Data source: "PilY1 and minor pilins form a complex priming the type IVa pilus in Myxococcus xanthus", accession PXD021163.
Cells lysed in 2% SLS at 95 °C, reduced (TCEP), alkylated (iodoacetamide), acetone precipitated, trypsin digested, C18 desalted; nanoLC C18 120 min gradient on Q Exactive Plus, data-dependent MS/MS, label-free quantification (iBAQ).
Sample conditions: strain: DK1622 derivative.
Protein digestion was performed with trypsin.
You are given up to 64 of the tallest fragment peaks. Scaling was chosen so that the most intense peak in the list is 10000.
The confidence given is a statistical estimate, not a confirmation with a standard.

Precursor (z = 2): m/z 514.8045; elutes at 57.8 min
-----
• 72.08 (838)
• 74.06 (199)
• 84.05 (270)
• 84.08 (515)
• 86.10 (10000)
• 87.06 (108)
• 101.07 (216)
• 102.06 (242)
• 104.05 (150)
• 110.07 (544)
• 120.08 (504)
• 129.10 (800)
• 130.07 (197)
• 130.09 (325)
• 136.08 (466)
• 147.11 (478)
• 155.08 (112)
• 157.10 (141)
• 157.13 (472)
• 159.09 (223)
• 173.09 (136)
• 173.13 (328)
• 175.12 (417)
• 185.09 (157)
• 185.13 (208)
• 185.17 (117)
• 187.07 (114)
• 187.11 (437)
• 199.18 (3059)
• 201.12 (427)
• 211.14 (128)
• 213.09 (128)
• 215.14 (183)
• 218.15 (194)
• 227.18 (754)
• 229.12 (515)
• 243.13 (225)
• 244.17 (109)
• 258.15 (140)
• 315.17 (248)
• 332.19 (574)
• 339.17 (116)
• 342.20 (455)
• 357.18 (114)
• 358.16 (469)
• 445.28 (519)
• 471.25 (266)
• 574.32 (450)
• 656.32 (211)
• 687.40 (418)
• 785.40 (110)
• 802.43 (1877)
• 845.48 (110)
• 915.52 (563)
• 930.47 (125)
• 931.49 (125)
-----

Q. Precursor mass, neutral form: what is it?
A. 1027.594 Da, calculated as (m/z − 1.00728) × 2.

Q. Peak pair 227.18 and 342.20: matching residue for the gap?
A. The observed gap, 115.02, agrees with the residue mass of aspartate (D), 115.03.

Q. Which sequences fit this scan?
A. ILDLELNAK (high)

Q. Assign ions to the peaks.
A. 147.11 [y1], 218.15 [y2], 332.19 [y3], 445.28 [y4], 574.32 [y5], 687.40 [y6], 802.43 [y7], 915.52 [y8], 227.18 [b2], 342.20 [b3], 129.10 [y1-H2O], 130.09 [y1-NH3], 201.12 [y2-NH3], 315.17 [y3-NH3], 785.40 [y7-NH3], 199.18 [a2], 215.14 [int(LE-CO)], 229.12 [int(LD)], 243.13 [int(LE)], 339.17 [int(ELN-H2O)], 357.18 [int(ELN)], 358.16 [int(DLE)], 471.25 [int(LDLE)], 84.05 [imm(E-H2O)], 84.08 [imm(K-NH3)], 86.10 [imm(L/I)], 87.06 [imm(N)], 102.06 [imm(E)]